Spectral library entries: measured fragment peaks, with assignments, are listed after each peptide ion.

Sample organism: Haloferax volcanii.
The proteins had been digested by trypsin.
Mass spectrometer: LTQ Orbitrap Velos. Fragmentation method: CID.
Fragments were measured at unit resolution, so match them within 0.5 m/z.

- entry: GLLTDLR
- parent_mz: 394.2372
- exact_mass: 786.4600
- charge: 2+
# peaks
(143.18 | 94) = a2
(171.13 | 123) = b2
(175.14 | 38) = y1
(239.22 | 42)
(284.21 | 132) = b3
(288.21 | 85) = y2
(291.01 | 35)
(292.18 | 33)
(293.98 | 30)
(309.14 | 180) = y5 2+
(326.08 | 41)
(331.23 | 36)
(334.19 | 37)
(335.11 | 61)
(348.31 | 30)
(349.24 | 42)
(350.18 | 41)
(351.31 | 32)
(352.05 | 31)
(358.26 | 58)
(359.31 | 47)
(365.20 | 33)
(366.25 | 56)
(375.32 | 208)
(376.23 | 354)
(377.26 | 106)
(381.71 | 32)
(385.21 | 999)
(403.31 | 64) = y3
(404.40 | 66)
(431.87 | 187)
(460.86 | 162)
(468.93 | 81)
(488.42 | 265)
(496.18 | 132)
(496.90 | 92)
(500.29 | 39) = b5
(504.31 | 408) = y4
(552.99 | 51)
(617.42 | 526) = y5
//
Probability correct: 0.98

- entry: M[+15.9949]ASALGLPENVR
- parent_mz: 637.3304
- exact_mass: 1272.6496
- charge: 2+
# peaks
(302.25 | 76)
(359.11 | 71) = b4-H2O
(377.13 | 54) = b4
(426.23 | 55)
(462.17 | 81) = a5
(472.23 | 56) = b5-H2O
(490.21 | 208) = b5
(529.32 | 46) = b6-H2O
(547.24 | 74) = b6
(571.18 | 81)
(579.15 | 39)
(592.33 | 153)
(593.36 | 43)
(596.21 | 83)
(597.40 | 67)
(601.31 | 42)
(602.35 | 40)
(605.61 | 92)
(606.30 | 43)
(614.34 | 999) = y5
(615.40 | 236) = y5 isotope
(618.62 | 54)
(619.45 | 336)
(620.35 | 72)
(625.52 | 50)
(628.09 | 486) = p-H2O 2+
(628.81 | 106)
(642.40 | 128) = b7-H2O
(660.37 | 273) = b7
(727.45 | 114) = y6
(728.44 | 38) = y6 isotope
(784.46 | 693) = y7
(785.39 | 154) = y7 isotope
(848.61 | 50)
(897.53 | 169) = y8
(898.56 | 45) = y8 isotope
(968.55 | 123) = y9
(969.61 | 51) = y9 isotope
(1046.62 | 74)
(1055.61 | 89) = y10
//
Probability correct: 0.99

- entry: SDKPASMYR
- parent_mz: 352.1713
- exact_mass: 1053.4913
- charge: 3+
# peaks
(171.06 | 200)
(175.09 | 129) = y1 or a2
(182.17 | 146)
(203.04 | 209) = b2
(216.98 | 445)
(235.13 | 184)
(236.15 | 182)
(270.80 | 261)
(271.97 | 201)
(278.50 | 251)
(279.29 | 141)
(284.56 | 286)
(293.40 | 254)
(307.17 | 150)
(308.15 | 137)
(309.80 | 304)
(312.20 | 200)
(321.32 | 178)
(324.22 | 141)
(329.00 | 146)
(329.96 | 134)
(333.01 | 228)
(334.16 | 999)
(335.20 | 286)
(336.37 | 233)
(338.19 | 718) = y2
(339.32 | 124)
(340.27 | 622)
(342.57 | 832)
(343.32 | 791)
(346.23 | 172)
(417.82 | 575)
(420.14 | 127)
(426.79 | 928) = y7 2+
(469.25 | 366) = y3
(475.35 | 313)
(484.30 | 364) = y8 2+
(499.30 | 160) = b5
(556.35 | 127) = y4
(586.31 | 209) = b6
//
Probability correct: 0.99

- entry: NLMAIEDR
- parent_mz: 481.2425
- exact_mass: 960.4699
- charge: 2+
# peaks
(183.07 | 46)
(200.09 | 200) = a2
(228.07 | 210) = b2
(281.05 | 65)
(290.17 | 41) = y2
(305.24 | 47)
(310.21 | 53)
(359.16 | 193) = b3
(416.25 | 53)
(419.17 | 206) = y3
(421.11 | 44)
(430.24 | 194) = b4
(431.55 | 43)
(435.19 | 52)
(436.40 | 45)
(437.26 | 60)
(445.22 | 69)
(446.18 | 57)
(449.49 | 44)
(450.51 | 61)
(452.25 | 65)
(453.44 | 46)
(458.54 | 65)
(460.09 | 53)
(463.05 | 550)
(464.00 | 155)
(466.93 | 47)
(468.95 | 44)
(471.98 | 387) = p-H2O 2+
(472.82 | 150)
(497.90 | 51)
(532.28 | 241) = y4
(543.26 | 129) = b5
(603.28 | 608) = y5
(607.48 | 130)
(608.45 | 107)
(734.34 | 999) = y6
(735.41 | 40) = y6 isotope
(776.43 | 47)
(857.46 | 56)
//
Probability correct: 0.98